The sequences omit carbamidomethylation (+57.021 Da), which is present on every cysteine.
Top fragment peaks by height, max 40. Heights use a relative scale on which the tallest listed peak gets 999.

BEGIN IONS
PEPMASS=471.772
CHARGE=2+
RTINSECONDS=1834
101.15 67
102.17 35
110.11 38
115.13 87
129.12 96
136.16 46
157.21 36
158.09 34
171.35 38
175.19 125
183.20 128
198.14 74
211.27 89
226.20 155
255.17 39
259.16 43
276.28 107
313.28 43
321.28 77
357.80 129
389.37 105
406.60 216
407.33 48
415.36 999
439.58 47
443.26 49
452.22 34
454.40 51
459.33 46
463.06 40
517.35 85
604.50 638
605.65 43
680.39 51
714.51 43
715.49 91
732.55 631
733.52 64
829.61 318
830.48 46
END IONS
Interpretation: LPQSQLTR
Estimated confidence: very strong
Chemical formula: C40H71N13O13
Calculated mass: 941.5294 Da
Share of listed intensity explained: 78%
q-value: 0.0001
Taxon: Deinococcus radiodurans
Measured neutral mass: 941.529 Da
Order not shown by the fragments: none
Fragment assignments: y1-H2O = 157.21, y1 = 175.19, a2 = 183.20, b2 = 211.27, y2 = 276.28, b3-H2O = 321.28, y6-H2O++ = 357.80, y3 = 389.37, y7-H2O++ = 406.60, y7++ = 415.36, parent-H2O++ = 463.06, y4 = 517.35, y5 = 604.50, y5 isotope = 605.65, y6-H2O = 714.51, y6-NH3 = 715.49, y6 = 732.55, y6 isotope = 733.52, y7 = 829.61, y7 isotope = 830.48

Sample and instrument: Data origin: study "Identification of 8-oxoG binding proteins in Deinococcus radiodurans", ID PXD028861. The sample under study is from Deinococcus radiodurans R1 = ATCC 13939 = DSM 20539. Experimental condition: strain: R1 (ATCC 13939); material: whole-cell lysate; genotype: wild type; treatment: 8-oxoG-modified RNA bait; medium: TGY; time: harvested at OD600 0.8; extract: RNA affinity pull-down eluate. Enzyme: trypsin. MS2 fragmentation method: HCD. Expect fragment mass errors of up to 0.5 m/z.